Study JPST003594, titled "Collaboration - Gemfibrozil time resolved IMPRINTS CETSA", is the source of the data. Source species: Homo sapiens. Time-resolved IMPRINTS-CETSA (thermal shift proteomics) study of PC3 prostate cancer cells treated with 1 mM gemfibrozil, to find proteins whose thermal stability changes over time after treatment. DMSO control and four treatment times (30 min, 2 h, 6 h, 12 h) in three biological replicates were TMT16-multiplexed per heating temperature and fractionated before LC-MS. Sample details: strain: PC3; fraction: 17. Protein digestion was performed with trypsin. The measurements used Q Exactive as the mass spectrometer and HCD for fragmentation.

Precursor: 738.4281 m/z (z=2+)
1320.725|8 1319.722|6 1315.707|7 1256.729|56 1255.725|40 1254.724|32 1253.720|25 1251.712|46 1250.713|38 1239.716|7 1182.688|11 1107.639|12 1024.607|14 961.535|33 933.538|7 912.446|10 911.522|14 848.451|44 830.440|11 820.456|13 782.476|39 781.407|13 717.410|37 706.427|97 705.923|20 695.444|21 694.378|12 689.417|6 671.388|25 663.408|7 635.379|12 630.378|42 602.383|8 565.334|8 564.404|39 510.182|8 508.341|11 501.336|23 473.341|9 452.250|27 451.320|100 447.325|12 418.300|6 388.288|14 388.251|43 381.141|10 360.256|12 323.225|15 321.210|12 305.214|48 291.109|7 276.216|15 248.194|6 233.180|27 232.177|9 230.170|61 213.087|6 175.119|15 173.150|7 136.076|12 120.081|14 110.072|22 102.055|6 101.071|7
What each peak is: [(102.06, "imm(E)"), (305.21, "tag ion"), (451.32, "y1"), (452.25, "b1"), (501.34, "b2-CH4SO"), (564.40, "y2"), (565.33, "b2"), (630.38, "b3-CH4SO"), (694.38, "b3"), (706.43, "prec-CH4SO^2"), (782.48, "y4"), (848.45, "b5-CH4SO"), (911.52, "y5"), (912.45, "b5"), (961.54, "b6-CH4SO"), (1024.61, "y6")]
Ranked matches:
* [+304.2071]-M[+15.9949]LEAM[+15.9949]IK[+304.2071] (confidence 99%)
Modified residues: a TMTpro tag on the N-terminus, oxidation on M1, oxidation on M5 and a TMTpro tag on K7; Matched intensity: 40%; Cleavages seen: 5 of 6; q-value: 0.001; Taxon: Homo sapiens; Neutral mass: 1474.842 Da; Stretches of unproven order: A4-M5